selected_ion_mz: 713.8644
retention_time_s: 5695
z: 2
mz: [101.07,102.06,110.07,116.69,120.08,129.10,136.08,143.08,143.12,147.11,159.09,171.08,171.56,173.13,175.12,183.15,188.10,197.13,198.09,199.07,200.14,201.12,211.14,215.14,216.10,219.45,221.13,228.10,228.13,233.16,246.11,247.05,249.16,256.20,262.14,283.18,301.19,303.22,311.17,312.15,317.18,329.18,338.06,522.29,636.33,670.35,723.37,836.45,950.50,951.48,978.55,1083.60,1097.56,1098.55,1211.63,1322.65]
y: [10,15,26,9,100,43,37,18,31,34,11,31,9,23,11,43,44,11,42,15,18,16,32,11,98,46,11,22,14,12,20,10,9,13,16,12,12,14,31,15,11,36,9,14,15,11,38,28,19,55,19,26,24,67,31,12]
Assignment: NTLFN(+0.98)LSNFLDK (prob. 98%)
Modified residues: deamidation on N5
Chemical formula: C65H99N15O21
Monoisotopic mass: 1425.7140 Da
Precursor mass error: +0.2 ppm
Share of listed intensity explained: 56%
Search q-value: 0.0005
Precursor neutral mass: 1425.714 Da
Fragment annotation:
120.08,imm(F)
129.10,y1-H2O
147.11,y1
173.13,int. LS-CO
188.10,a2
197.13,int. TL-H2O
198.09,b2-H2O
199.07,b2-NH3
201.12,int. LS
215.14,int. TL
216.10,b2
262.14,y2
301.19,a3
311.17,b3-H2O
312.15,b3-NH3
329.18,b3
522.29,y4
636.33,y5
723.37,y6
836.45,y7
951.48,y8
1098.55,y9
1211.63,y10

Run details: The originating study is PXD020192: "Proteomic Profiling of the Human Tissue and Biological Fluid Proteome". In terms of species, the sample is from Homo sapiens. Pulverized frozen autopsy tissue extracted with 0.2% RapiGest in ammonium bicarbonate, pooled by tissue type, reduced with DTT, alkylated with iodoacetamide, trypsin digested; label-free LC-MS/MS on Q Exactive HF-X. The sample: material: medulla oblongata; clinical group: normal. The proteins had been digested by trypsin. The fragmentation method was HCD.